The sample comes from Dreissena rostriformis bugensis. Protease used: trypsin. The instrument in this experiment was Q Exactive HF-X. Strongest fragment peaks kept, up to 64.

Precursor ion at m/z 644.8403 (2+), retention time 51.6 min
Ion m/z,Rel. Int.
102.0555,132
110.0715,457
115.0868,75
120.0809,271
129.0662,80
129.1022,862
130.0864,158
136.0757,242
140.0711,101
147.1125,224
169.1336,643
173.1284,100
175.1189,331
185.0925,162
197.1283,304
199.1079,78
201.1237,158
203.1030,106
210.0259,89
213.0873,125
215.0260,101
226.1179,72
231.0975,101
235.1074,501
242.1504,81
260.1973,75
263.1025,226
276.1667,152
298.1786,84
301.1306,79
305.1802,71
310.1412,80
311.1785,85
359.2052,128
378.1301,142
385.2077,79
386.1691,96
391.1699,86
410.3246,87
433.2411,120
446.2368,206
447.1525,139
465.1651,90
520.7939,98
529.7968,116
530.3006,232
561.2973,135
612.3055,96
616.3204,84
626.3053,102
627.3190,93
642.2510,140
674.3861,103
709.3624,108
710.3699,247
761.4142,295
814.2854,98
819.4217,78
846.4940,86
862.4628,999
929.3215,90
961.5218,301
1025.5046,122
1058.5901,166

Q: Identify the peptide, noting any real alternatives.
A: ETPVTSIQQSAK
ID confidence: 0.99

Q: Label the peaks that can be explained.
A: 102.0555 is a1, 129.1022 is y1-H2O, 130.0864 is y1-NH3, 147.1125 is y1, 201.1237 is y2-NH3, 203.1030 is a2, 213.0873 is b2-H2O, 231.0975 is b2, 298.1786 is TPV internal, 305.1802 is y3, 310.1412 is b3-H2O, 385.2077 is PVTS internal, 433.2411 is y4, 520.7939 is y10-H2O 2+, 529.7968 is y10 2+, 561.2973 is y5, 674.3861 is y6, 710.3699 is b7-H2O, 761.4142 is y7, 862.4628 is y8, 961.5218 is y9, 1058.5901 is y10

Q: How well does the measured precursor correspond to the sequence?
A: Theoretical m/z 644.8408; mass error -0.8 ppm.

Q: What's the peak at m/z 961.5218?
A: The identity of the m/z 961.5218 peak is y9: the last 9 residues (VTSIQQSAK), charge 1+.

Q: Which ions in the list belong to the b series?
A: b2.